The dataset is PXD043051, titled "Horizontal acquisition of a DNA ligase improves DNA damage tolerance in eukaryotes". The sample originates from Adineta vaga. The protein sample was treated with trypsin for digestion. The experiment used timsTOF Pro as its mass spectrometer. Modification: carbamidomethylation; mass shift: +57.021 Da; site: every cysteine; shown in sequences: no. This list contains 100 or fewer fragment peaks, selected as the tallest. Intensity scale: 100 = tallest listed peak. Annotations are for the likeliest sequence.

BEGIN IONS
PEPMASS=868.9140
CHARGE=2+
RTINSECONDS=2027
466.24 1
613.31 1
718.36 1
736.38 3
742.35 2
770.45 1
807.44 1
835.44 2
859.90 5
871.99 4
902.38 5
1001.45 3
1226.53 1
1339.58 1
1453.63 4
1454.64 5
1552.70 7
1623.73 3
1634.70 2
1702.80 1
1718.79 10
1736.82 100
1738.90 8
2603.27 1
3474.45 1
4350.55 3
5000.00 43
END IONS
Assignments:
y3 +YQR: 466.24
y4 +F: 613.31
y5 +E: 742.35
y6 +C: 902.38
y7 +V: 1001.45
y10 +NSH: 1339.58
y11 +N: 1453.63
y12 +V: 1552.70
y13 +A: 1623.73
b7: 736.38
b8 +V: 835.44
b7-H2O: 718.36
a8: 807.44
precursor-H2O²⁺: 859.90
precursor: 1736.82
y11 isotope: 1454.64
Top candidate: IAVNNSHVCEFYQR [0.99]
PTMs: only the fixed ones; Chemical formula: C75H113N23O23S; Intensity explained: 65%; Bonds covered: 9 of 13; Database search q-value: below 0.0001; Source protein: Galectin (XAT740_LOCUS25078, A0A814YDR5); Precursor neutral mass: 1735.813 Da